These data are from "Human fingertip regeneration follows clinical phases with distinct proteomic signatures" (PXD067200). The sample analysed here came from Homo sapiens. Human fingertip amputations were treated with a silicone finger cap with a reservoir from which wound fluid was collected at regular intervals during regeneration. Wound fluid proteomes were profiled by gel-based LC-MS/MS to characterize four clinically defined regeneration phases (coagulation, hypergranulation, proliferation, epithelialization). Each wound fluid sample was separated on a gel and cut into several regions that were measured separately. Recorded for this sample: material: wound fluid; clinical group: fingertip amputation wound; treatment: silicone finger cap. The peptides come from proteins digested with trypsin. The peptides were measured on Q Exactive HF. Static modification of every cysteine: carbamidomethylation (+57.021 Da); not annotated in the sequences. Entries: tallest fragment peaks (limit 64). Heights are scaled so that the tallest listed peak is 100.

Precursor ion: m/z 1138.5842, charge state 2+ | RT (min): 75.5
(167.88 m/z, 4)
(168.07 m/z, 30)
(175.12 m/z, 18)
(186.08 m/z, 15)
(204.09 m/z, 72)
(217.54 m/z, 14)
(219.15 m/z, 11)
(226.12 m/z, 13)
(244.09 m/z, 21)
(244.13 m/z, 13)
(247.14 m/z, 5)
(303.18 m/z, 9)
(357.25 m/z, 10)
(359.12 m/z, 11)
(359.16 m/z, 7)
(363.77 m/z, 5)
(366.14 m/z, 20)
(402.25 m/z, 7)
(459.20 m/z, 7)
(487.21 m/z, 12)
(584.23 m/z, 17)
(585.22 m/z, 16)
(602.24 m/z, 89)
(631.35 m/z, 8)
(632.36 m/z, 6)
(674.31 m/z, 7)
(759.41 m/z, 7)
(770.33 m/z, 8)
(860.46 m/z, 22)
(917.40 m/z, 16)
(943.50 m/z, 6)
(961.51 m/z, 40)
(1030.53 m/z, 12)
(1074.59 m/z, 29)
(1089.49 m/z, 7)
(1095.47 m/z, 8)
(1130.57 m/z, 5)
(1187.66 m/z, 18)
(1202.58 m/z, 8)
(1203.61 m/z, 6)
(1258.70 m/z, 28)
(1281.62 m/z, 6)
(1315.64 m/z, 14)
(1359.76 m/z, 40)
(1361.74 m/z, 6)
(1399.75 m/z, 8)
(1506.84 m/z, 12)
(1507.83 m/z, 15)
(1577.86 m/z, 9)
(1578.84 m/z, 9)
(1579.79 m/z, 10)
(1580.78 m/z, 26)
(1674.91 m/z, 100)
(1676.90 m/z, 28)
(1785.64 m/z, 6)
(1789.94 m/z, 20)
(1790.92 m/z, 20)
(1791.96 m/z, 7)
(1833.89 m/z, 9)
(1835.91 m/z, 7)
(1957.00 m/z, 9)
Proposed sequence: NEDKDPAFTALLTTQTQVQR
Probability correct: 0.99
PTMs: none
Calculated monoisotopic mass: 2275.1444 Da
Precursor mass error: +4.1 ppm
Backbone bonds with an ion: 17 of 19
Measured neutral mass: 2275.154 Da
Order taken from the database: N1-E2, T16-Q17
Peak labels: {"y1+": 175.12, "y2+": 303.18, "y3+": 402.25, "y5+": 631.35, "y6+": 759.41, "y7+": 860.46, "y8+": 961.51, "y9+": 1074.59, "y10+": 1187.66, "y11+": 1258.70, "y12+": 1359.76, "y13+": 1506.84, "y14+": 1577.86, "y15+": 1674.91, "y16+": 1789.94, "b2+": 244.09, "b3+": 359.12, "b4+": 487.21, "b5+": 602.24, "b7+": 770.33, "b8+": 917.40, "b10+": 1089.49, "b11+": 1202.58, "b12+": 1315.64, "y8-H2O+": 943.50, "b5-H2O+": 584.23, "b5-NH3+": 585.22, "internal DK": 244.13, "y13+ M+1": 1507.83}